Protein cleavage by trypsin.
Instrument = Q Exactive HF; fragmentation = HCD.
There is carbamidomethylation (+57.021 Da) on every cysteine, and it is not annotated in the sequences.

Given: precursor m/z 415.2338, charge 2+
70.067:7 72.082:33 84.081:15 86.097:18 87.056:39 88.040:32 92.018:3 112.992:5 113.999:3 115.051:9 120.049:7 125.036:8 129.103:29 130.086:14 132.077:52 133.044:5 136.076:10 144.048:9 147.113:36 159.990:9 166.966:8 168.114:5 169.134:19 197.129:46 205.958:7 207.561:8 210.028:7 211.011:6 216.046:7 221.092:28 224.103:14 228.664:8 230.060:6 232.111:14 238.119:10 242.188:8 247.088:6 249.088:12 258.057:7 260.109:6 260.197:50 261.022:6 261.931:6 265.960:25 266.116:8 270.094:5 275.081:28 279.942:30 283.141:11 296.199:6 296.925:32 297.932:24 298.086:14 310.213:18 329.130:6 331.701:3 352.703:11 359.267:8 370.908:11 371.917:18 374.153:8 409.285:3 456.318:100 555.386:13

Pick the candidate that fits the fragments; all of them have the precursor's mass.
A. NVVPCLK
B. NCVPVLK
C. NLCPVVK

Answer: B (NCVPVLK).

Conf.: high, 98%
Ion assignments: y1 147.11 | y2 260.20 | y3 359.27 | y4 456.32 | y4²⁺ 228.66 | y5 555.39 | b2 275.08 | b3 374.15 | y1-H2O 129.10 | y1-NH3 130.09 | y2-H2O 242.19 | b2-NH3 258.06 | a1 87.06 | a2 247.09 | VPV internal 296.20 | PVL internal 310.21 | VPVL internal 409.29 | immonium P 70.07 | immonium V 72.08 | immonium K-NH3 84.08 | immonium L/I 86.10 | immonium C(cam) 133.04